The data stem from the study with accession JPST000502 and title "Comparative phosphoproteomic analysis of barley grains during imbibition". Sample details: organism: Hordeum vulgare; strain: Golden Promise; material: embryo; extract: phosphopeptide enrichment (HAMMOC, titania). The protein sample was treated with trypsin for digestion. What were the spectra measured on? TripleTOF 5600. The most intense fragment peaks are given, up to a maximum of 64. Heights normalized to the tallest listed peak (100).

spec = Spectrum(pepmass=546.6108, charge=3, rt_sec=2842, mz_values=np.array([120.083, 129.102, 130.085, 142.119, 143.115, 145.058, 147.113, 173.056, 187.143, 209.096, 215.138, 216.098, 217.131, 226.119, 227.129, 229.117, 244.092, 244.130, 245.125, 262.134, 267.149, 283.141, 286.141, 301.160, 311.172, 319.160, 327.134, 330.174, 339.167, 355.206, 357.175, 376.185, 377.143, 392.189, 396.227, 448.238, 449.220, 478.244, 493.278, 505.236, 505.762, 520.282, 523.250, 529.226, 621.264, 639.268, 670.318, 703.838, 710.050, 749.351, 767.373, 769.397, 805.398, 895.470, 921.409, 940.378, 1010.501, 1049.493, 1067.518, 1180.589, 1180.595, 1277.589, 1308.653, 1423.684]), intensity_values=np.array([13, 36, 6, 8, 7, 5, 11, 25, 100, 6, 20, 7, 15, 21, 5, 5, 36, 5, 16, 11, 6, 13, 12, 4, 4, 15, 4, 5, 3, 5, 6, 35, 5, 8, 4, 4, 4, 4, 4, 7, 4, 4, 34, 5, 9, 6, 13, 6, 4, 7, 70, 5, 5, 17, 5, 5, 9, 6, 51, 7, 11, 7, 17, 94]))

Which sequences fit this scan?
TLDGALGDKPFFGGDK, 99%

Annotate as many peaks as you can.
187.143	a2
1423.684	y14
767.373	y7
1067.518	y10
129.102	y1-H2O
244.092	int(DGA)
376.185	y4
523.250	y5
173.056	int(DG)
215.138	b2
1308.653	y13
895.470	y8
319.160	y3
670.318	y6
120.083	imm F
286.141	int(LDG)
1180.595	y11
147.113	y1
262.134	y5(2+)
621.264	int(PFFGGD)
1010.501	y9
749.351	y7-H2O
505.236	y5-H2O
130.085	y1-NH3
703.838	y14-NH3(2+)
1049.493	y10-H2O
357.175	int(LDGA)
244.130	y2-H2O
377.143	int(FGGD)
229.117	int(LD)
448.238	y8(2+)
449.220	int(PFFG)

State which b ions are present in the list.
b2.

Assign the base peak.
The ion a2 accounts for m/z 187.143: the first 2 residues (TL), charge 1+, minus CO.

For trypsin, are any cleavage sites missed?
Zero missed sites.

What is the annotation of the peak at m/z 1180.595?
The annotation at m/z 1180.595 is y11, which stands for the last 11 residues (LGDKPFFGGDK), charge 1+.